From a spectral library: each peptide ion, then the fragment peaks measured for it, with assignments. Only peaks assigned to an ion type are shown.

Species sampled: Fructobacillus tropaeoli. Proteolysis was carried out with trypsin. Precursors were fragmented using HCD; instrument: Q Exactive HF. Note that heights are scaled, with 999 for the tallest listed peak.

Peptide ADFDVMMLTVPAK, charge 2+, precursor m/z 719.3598
70.066	136 <immonium P>
72.081	379 <immonium V>
84.081	52 <immonium K-NH3>
86.097	999 <immonium L/I>
104.053	32 <immonium M>
120.081	792 <immonium F>
129.102	150 <y(1)-H2O>
130.086	48 <y(1)-NH3>
141.102	35 <int PA-CO>
147.113	206 <y(1)>
159.076	138 <a(2)>
169.097	62 <int PA>
187.072	243 <b(2)>
187.107	40 <int DV-CO>
201.123	63 <y(2)-NH3>
215.103	28 <int DV>
218.150	93 <y(2)>
235.107	58 <int DF-CO>
263.103	288 <int DF>
297.191	52 <y(3)-H2O>
315.202	940 <y(3)>
334.139	48 <b(3)>
346.142	33 <int DVM>
362.168	88 <int FDV>
378.130	135 <int DFD>
414.271	131 <y(4)>
431.155	41 <b(4)-H2O>
449.165	194 <b(4)>
515.319	82 <y(5)>
520.243	29 <a(5)>
548.233	52 <b(5)>
628.401	68 <y(6)>
759.440	71 <y(7)>
P(correct): 0.99

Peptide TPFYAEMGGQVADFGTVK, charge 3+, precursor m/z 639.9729
70.066	111 <immonium P>
72.081	999 <immonium V>
74.060	28 <y(1)²⁺>
84.045	177 <immonium E-H2O>
84.081	40 <immonium K-NH3>
87.055	52 <int GG-CO>
101.071	147 <immonium Q>
102.055	52 <immonium E>
104.053	306 <immonium M>
115.050	144 <int GG>
120.081	140 <immonium F>
129.103	98 <y(1)-H2O>
130.086	53 <y(1)-NH3>
136.076	80 <immonium Y>
141.065	22 <int GT-H2O>
147.113	92 <y(1)>
159.076	36 <int GT>
171.112	46 <a(2)>
183.112	57 <int TV-H2O>
186.087	84 <int GQ>
187.072	21 <int AD>
199.107	26 <b(2)>
201.123	26 <int TV>
217.132	27 <int PF-CO>
235.107	27 <int YA>
243.108	73 <int GGQ>
245.128	41 <int PF>
246.181	58 <y(2)>
288.132	29 <int FGT-H2O>
306.145	22 <int FGT>
346.176	45 <b(3)>
347.228	40 <y(3)>
374.146	21 <int MGGQ>
404.249	45 <y(4)>
408.190	51 <int PFY>
551.318	145 <y(5)>
580.277	32 <b(5)>
608.267	21 <int PFYAE>
666.348	105 <y(6)>
691.306	23 <b(6)-H2O>
709.322	92 <b(6)>
737.380	181 <y(7)>
P(correct): 0.99

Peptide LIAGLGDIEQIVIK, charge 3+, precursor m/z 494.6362
72.081	93 <immonium V>
84.045	73 <immonium E-H2O>
84.081	51 <immonium K-NH3>
86.097	999 <immonium L/I>
88.040	31 <immonium D>
101.071	33 <immonium Q>
102.055	88 <immonium E>
129.066	13 <int AG>
129.102	51 <y(1)-H2O>
130.086	56 <y(1)-NH3>
143.118	34 <int GL-CO>
147.113	120 <y(1)>
171.112	25 <int GL>
173.056	11 <int GD>
185.165	27 <int IV-CO>
199.180	170 <a(2)>
213.158	21 <int IV>
214.156	14 <int QI-CO>
227.175	79 <b(2)>
240.097	18 <int EQ-H2O>
242.150	50 <int QI>
258.108	24 <int EQ>
260.196	81 <y(2)>
286.138	22 <int LGD>
298.213	14 <b(3)>
299.172	13 <int AGLG>
327.239	18 <a(4)>
341.219	20 <int QIV>
343.160	22 <int GLGD>
353.181	28 <int IEQ-H2O>
355.233	44 <b(4)>
359.265	49 <y(3)>
371.192	32 <int IEQ>
468.320	16 <b(5)>
470.261	16 <int EQIV>
472.347	29 <y(4)>
583.383	12 <y(5)-NH3>
600.408	35 <y(5)>
640.367	19 <b(7)>
729.448	34 <y(6)>
P(correct): 0.99

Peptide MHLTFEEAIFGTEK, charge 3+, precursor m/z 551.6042
74.061	23 <y(1)²⁺>
84.045	124 <immonium E-H2O>
84.081	67 <immonium K-NH3>
86.097	999 <immonium L/I>
102.055	224 <immonium E>
104.053	17 <immonium M>
110.072	147 <immonium H>
120.081	361 <immonium F>
129.102	98 <y(1)-H2O>
130.087	44 <y(1)-NH3>
147.113	93 <y(1)>
157.134	40 <int AI-CO>
185.129	16 <int AI>
205.097	21 <int FG>
251.151	19 <int HL>
258.143	37 <y(2)-H2O>
269.106	86 <b(2)>
276.155	35 <y(2)>
277.119	17 <int FE>
288.133	17 <int FGT-H2O>
306.147	18 <int FGT>
377.205	26 <y(3)>
382.190	63 <b(3)>
416.215	46 <y(4)-H2O>
434.224	111 <y(4)>
465.226	28 <b(4)-H2O>
483.237	33 <b(4)>
563.287	20 <y(5)-H2O>
581.292	169 <y(5)>
612.297	27 <b(5)-H2O>
630.311	21 <b(5)>
694.376	41 <y(6)>
759.353	19 <b(6)>
765.415	18 <y(7)>
P(correct): 0.99

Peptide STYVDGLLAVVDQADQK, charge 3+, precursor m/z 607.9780
60.045	17 <a(1)>
72.081	999 <immonium V>
74.061	20 <y(1)²⁺>
84.045	28 <immonium Q-NH3>
84.081	39 <immonium K-NH3>
86.097	767 <immonium L/I>
88.040	27 <immonium D>
101.071	46 <immonium Q>
129.103	52 <y(1)-H2O>
130.086	21 <y(1)-NH3>
136.076	297 <immonium Y>
143.118	107 <int GL-CO>
147.113	50 <y(1)>
157.133	17 <int LA-CO>
161.092	106 <a(2)>
171.077	19 <b(2)-H2O>
171.113	69 <int GL>
171.149	60 <int VV-CO>
185.129	40 <int LA>
189.087	103 <b(2)>
199.144	21 <int VV>
215.102	26 <int VD>
235.145	49 <int YV-CO>
244.093	62 <int DQ>
257.161	50 <y(2)-H2O>
258.144	109 <y(2)-NH3>
263.140	24 <int YV>
272.124	23 <int VDG>
275.171	104 <y(2)>
284.197	21 <int GLL>
286.139	65 <int DGL>
315.129	42 <int DQA>
334.138	65 <b(3)-H2O>
343.162	22 <int VDQ>
352.150	17 <b(3)>
378.164	20 <int YVD>
390.198	64 <y(3)>
399.224	27 <int DGLL>
430.156	20 <int DQAD>
461.237	64 <y(4)>
572.268	30 <y(5)-NH3>
589.296	56 <y(5)>
704.321	109 <y(6)>
736.357	31 <b(7)>
803.392	56 <y(7)>
P(correct): 0.99